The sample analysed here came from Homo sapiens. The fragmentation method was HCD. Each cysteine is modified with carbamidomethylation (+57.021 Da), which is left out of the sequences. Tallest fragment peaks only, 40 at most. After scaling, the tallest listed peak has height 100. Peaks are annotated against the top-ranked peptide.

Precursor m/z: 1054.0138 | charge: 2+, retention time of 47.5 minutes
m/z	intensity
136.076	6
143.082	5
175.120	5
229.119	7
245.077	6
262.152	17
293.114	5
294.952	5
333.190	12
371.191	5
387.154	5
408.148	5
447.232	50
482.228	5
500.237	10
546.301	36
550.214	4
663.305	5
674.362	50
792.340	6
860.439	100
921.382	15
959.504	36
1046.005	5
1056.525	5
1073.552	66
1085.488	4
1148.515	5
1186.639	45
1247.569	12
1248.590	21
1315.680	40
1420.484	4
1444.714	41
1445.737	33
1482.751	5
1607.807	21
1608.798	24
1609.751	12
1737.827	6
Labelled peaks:
- 136.08: imm Y
- 143.08: b2
- 175.12: y1
- 229.12: LD internal
- 245.08: DE internal
- 262.15: y2
- 293.11: EY internal
- 333.19: y3
- 371.19: b4
- 447.23: y4
- 482.23: b5-H2O
- 500.24: b5
- 546.30: y5
- 663.31: b6
- 674.36: y6
- 792.34: b7
- 860.44: y7
- 921.38: b8
- 959.50: y8
- 1056.53: y9-NH3
- 1073.55: y9
- 1148.52: b10
- 1186.64: y10
- 1247.57: b11
- 1315.68: y11
- 1444.71: y12
- 1607.81: y13
- 1608.80: y13 13C
Proposed peptide: AALDEYEELNVWQVNASR (0.99)
Modified residues: none
Calculated monoisotopic mass: 2106.0018 Da
Precursor error: +5.3 ppm
Share of listed intensity explained: 85%
Bonds covered: 15 of 17
Protein: DNA replication licensing factor MCM7 (MCM7, P33993)
Protein positions: 696-713
Precursor neutral mass: 2106.013 Da